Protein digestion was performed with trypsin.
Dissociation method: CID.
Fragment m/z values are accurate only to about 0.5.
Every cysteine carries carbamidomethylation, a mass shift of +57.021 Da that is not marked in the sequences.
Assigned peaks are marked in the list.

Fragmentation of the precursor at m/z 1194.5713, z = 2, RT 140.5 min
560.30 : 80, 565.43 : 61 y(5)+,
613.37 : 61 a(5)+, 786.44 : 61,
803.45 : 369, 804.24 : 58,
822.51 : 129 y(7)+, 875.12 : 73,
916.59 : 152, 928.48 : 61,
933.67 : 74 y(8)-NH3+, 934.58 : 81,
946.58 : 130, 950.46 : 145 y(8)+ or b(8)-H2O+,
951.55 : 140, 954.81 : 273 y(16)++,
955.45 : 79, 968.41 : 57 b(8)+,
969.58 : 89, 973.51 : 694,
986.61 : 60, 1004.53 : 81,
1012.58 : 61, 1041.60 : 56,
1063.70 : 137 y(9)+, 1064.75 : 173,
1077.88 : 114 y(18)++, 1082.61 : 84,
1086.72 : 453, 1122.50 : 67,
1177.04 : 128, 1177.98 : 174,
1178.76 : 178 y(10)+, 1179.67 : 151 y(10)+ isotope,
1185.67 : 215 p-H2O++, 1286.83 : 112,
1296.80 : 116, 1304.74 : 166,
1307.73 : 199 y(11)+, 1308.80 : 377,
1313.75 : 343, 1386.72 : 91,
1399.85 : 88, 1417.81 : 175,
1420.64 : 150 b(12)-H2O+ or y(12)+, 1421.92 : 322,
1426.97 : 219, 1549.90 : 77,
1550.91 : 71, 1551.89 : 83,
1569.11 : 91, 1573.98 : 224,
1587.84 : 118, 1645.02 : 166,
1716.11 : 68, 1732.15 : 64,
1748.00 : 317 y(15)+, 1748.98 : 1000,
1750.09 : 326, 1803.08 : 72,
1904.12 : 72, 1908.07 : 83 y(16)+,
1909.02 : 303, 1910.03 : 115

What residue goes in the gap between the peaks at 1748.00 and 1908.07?
The observed gap, 160.07, agrees with the residue mass of cysteine (C) with carbamidomethylation, 160.03.

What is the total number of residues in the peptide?
20 residues in total.

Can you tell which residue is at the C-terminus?
That is lysine (K).

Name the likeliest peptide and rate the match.
FSFVCPTELEDLQEQYAALK 0.99